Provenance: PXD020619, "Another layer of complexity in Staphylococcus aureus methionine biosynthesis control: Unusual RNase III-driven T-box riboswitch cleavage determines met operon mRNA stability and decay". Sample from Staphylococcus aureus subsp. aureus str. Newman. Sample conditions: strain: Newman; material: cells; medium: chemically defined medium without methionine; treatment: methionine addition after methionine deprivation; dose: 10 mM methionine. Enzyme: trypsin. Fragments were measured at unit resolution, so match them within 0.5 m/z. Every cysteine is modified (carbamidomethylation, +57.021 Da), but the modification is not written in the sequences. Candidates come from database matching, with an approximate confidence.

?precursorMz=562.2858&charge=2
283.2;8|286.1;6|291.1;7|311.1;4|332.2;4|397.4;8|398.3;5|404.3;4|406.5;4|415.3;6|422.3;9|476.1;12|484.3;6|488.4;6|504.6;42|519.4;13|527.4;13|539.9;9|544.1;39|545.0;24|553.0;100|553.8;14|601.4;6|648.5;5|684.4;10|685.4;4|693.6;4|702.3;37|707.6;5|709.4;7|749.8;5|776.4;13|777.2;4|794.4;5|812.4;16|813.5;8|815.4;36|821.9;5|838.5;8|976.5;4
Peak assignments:
286.1,y2
415.3,y3
601.4,y5
702.3,y6
815.4,y7
504.6,y9^2+
422.3,b4
709.4,b7
838.5,b8
684.4,y6-H2O
291.1,b3-H2O
404.3,b4-H2O
553.0,precursor-H2O^2+
Likeliest peptide: DGK(+8)LTADEMK(+8)
Estimated confidence: 0.99
Other contenders: none found
Calculated mass: 1122.5562 Da
Backbone bonds with an ion: 6 of 9
Residues the ladder does not order: G2-K3, A6-D7, M9-K10